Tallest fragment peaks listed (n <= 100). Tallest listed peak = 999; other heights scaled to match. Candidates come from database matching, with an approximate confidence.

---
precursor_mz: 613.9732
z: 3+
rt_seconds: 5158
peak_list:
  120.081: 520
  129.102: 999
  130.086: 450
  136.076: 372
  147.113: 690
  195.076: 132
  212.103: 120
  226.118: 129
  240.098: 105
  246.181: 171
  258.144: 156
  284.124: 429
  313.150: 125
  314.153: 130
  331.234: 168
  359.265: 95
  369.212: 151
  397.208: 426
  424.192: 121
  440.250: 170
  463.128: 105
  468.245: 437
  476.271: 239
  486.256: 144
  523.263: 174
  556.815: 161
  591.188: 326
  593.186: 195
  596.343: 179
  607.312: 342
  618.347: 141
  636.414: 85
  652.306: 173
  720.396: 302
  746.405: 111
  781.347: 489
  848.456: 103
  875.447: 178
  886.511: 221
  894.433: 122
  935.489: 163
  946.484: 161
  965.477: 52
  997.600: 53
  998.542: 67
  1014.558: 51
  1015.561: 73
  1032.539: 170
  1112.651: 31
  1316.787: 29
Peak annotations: {"y1 +K": 147.11, "y5": 618.35, "y6 +Q": 746.41, "y7 +E": 875.45, "y8 +A": 946.48, "b4": 424.19, "b5 +V": 523.26, "b6 +E": 652.31, "b7 +E": 781.35, "b8 +L": 894.43, "b9 +A": 965.48, "y1-H2O": 129.10, "y1-NH3": 130.09}
Rank 1: HSQAVEELAEQLEQTK, 0.99
PTMs: none
Chemical formula: C77H126N22O30
Explained intensity: 36%
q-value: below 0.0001
Observed mass: 1838.898 Da
Order taken from the database: H1-A4, L12-T15

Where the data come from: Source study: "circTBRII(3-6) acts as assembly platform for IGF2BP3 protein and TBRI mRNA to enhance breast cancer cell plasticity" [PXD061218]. The sample was sourced from Homo sapiens. Sample details: strain: MDA-MB-231; material: cell lysate; extract: RNA pull-down with biotinylated antisense probe, on-bead tryptic digest. The protease here was trypsin. Spectra were acquired by HCD fragmentation; the instrument was Orbitrap Exploris 480.